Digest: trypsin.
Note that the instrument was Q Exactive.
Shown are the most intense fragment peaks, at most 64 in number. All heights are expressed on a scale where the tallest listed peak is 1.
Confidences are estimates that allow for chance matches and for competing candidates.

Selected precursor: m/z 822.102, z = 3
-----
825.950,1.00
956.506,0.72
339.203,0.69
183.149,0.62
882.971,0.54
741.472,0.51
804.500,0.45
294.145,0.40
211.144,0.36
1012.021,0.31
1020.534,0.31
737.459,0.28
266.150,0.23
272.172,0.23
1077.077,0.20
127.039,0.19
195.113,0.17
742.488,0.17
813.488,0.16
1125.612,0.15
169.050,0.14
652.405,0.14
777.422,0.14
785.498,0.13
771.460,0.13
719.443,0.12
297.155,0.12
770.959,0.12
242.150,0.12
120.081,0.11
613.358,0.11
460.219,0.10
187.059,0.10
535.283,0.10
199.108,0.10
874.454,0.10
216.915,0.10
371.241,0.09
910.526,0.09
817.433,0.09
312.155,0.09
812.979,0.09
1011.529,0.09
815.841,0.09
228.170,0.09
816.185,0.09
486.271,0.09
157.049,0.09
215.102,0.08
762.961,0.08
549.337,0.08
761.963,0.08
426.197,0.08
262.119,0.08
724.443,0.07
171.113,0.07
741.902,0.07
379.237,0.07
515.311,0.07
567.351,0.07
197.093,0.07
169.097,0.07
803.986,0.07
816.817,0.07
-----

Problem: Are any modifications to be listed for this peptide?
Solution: Yes, it has acetylation on the N-terminus.

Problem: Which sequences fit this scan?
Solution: {"[Acetyl]-ATPLQFNPAQEQAVADILSRPR": "firm, 99%"}

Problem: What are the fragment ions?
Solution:
mz,ion
120.08,imm F
169.10,internal-PA
171.11,internal-AV
183.15,internal-PL-CO
197.09,b2-H2O
199.11,internal-TP
211.14,internal-PL
215.10,b2
242.15,internal-LQ
262.12,internal-FN
272.17,y2
294.15,b3-H2O
297.16,internal-PAQ
312.16,b3
339.20,internal-PLQ
371.24,y6²⁺
426.20,internal-PAQE
486.27,internal-PLQF
535.28,b5-H2O
613.36,y11²⁺
724.44,y6-NH3
741.47,y6
741.90,y13²⁺
777.42,y14²⁺
817.43,y15-NH3²⁺
825.95,y15²⁺
874.45,y16-NH3²⁺
882.97,y16²⁺
956.51,y17²⁺
1011.53,y18-H2O²⁺
1012.02,y18-NH3²⁺
1020.53,y18²⁺
1077.08,y19²⁺
1125.61,y20²⁺

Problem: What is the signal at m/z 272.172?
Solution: m/z 272.172 represents y2, namely the last 2 residues (PR), charge 1+.